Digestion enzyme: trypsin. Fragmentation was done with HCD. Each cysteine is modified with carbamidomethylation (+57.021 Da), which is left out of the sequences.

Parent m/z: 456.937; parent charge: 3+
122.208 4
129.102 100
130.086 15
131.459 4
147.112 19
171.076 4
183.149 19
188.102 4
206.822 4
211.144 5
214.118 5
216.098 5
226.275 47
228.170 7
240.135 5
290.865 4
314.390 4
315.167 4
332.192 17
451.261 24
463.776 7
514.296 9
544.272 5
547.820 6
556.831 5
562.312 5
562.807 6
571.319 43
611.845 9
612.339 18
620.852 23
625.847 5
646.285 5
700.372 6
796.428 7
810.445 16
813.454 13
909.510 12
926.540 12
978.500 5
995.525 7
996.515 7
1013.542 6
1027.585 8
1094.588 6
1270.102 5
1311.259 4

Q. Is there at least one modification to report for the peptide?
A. Nope.

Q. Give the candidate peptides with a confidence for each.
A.
- KVNTLIRPDGQK, 0.99

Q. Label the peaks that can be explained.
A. 129.10 is y(1)-H2O, 130.09 is y(1)-NH3, 147.11 is y(1), 188.10 is internal NT-CO, 211.14 is b(2)-NH3, 214.12 is internal VN, 216.10 is internal NT, 228.17 is b(2), 315.17 is y(3)-NH3, 332.19 is y(3), 451.26 is parent-NH3+++, 463.78 is y(8)++, 514.30 is y(9)++, 544.27 is y(5), 547.82 is b(10)++, 562.31 is y(10)-H2O++, 562.81 is y(10)-NH3++, 571.32 is y(10)++, 611.85 is b(11)++, 612.34 is y(11)-NH3++, 620.85 is y(11)++, 700.37 is y(6), 796.43 is y(7)-NH3, 813.45 is y(7), 909.51 is y(8)-NH3, 926.54 is y(8), 1027.59 is y(9)

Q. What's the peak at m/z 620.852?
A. m/z 620.852 = y(11)++; the last 11 residues (VNTLIRPDGQK), charge 2+.

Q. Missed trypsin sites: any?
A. Missed after K1; count 1.